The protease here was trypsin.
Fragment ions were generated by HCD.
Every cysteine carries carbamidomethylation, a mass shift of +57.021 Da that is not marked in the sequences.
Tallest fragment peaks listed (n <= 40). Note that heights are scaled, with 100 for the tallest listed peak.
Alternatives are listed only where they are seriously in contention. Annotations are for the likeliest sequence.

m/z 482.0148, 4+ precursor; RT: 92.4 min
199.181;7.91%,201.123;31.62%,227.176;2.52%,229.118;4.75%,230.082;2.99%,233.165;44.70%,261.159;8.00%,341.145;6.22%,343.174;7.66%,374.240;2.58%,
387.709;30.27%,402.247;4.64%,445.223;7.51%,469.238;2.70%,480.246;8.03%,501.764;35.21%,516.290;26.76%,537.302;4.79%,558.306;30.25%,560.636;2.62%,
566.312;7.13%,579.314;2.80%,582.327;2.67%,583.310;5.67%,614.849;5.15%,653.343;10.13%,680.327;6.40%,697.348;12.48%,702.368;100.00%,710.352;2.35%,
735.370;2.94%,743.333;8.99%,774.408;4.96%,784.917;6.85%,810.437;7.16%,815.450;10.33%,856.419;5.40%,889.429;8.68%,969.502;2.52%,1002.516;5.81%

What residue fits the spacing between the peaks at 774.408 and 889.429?
The spacing comes out at 115.021. That corresponds to aspartate (D), residue mass 115.027.

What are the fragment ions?
374.24 -> y3+ +NLK, 774.41 -> y6+ +ERD, 387.71 -> y6++, 889.43 -> y7+ +D, 445.22 -> y7++, 1002.52 -> y8+ +L, 501.76 -> y8++, 558.31 -> y9++ +L, 614.85 -> y10++ +L, 784.92 -> y13++ +PEN, 566.31 -> y14+++ +K, 229.12 -> b2+ +DI, 583.31 -> b5+ +KPE, 697.35 -> b6+ +N, 810.44 -> b7+ +L, 680.33 -> b6-NH3+, 201.12 -> a2+, 199.18 -> int. LL-CO, 227.18 -> int. LL, 341.15 -> int. PEN, 469.24 -> int. KPEN

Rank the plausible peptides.
DIKPENLLLDERDNLK
Confidence in the match: 0.99

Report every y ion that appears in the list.
y3, y6, y7, y8, y9, y10, y13 and y14.

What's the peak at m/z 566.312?
At m/z 566.312 the ion is y14+++, which denotes the last 14 residues (KPENLLLDERDNLK), charge 3+.

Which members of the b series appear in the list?
b2, b5, b6 and b7.

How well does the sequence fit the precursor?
+1.8 ppm, based on a calculated m/z of 482.0139.